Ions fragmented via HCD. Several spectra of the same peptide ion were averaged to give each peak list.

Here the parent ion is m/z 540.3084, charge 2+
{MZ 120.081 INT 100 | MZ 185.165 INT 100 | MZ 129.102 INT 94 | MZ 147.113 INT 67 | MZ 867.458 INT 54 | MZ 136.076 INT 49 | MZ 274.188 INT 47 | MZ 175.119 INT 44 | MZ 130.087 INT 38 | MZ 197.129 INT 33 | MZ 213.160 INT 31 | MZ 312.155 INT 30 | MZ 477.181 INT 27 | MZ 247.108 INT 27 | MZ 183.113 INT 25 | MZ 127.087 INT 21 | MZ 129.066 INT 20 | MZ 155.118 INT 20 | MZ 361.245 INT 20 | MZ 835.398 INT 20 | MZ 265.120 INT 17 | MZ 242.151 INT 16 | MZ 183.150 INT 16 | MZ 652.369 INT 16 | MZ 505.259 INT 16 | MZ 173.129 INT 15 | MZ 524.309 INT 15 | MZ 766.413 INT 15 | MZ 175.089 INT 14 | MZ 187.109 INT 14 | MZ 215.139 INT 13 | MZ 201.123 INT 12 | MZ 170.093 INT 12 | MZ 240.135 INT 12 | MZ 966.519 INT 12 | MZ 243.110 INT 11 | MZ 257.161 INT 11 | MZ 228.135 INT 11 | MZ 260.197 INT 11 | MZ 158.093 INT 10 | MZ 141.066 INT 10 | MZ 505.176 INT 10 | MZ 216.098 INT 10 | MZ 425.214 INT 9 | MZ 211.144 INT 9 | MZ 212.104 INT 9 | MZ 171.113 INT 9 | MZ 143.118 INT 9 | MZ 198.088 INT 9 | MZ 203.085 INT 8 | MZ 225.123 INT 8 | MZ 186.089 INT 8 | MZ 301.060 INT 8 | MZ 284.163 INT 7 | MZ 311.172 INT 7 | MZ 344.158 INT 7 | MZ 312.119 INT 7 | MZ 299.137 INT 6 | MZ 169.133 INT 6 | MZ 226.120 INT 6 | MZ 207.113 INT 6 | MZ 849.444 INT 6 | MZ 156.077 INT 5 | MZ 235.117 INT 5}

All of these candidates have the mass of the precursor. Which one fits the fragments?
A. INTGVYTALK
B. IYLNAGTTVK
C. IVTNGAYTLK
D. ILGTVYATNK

C; IVTNGAYTLK.

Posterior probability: 0.99
Peak assignments:
147.113 → y1
260.197 → y2
361.245 → y3
524.309 → y4
652.369 → y6
766.413 → y7
867.458 → y8
966.519 → y9
213.160 → b2
129.102 → y1-H2O
130.087 → y1-NH3
849.444 → y8-H2O
185.165 → a2
243.110 → int. NGA
344.158 → int. TNGA
136.076 → Y immonium